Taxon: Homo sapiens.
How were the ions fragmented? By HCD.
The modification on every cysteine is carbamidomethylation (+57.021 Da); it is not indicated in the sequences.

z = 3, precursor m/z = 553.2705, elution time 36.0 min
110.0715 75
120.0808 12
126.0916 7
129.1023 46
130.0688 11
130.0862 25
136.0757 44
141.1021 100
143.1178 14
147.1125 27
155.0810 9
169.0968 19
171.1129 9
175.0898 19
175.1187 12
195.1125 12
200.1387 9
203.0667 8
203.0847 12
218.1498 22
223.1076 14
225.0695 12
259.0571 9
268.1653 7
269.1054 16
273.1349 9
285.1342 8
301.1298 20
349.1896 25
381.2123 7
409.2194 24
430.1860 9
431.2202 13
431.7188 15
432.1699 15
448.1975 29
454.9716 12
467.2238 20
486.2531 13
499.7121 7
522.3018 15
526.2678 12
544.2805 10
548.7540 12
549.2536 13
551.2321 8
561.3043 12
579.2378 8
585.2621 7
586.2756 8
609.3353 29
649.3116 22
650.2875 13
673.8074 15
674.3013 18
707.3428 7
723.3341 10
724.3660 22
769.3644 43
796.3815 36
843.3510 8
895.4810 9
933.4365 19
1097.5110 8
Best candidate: [Acetyl]-VAVSYYHFYHMAK, 90%
Modified residues: acetylation on the N-terminus
Theoretical neutral mass: 1656.7759 Da
Error: +8.3 ppm
Intensity explained: 47%
Bonds covered: 10 of 12
Order not shown by the fragments: V1-A2, S4-Y5
Matched peaks: 147.1125 is y1 | 218.1498 is y2 | 349.1896 is y3 | 486.2531 is y4 | 649.3116 is y5 | 796.3815 is y6 | 933.4365 is y7 | 467.2238 is y7++ | 548.7540 is y8++ | 673.8074 is y10++ | 723.3341 is y11++ | 129.1023 is y1-H2O | 130.0862 is y1-NH3 | 200.1387 is y2-H2O | 195.1125 is b2-H2O | 381.2123 is b4-H2O | 544.2805 is b5-H2O | 707.3428 is b6-H2O | 432.1699 is internal YHM | 448.1975 is internal YHF | 579.2378 is internal FYHM | 110.0715 is Imm-H | 120.0808 is Imm-F | 136.0757 is Imm-Y | 549.2536 is y8++ iso1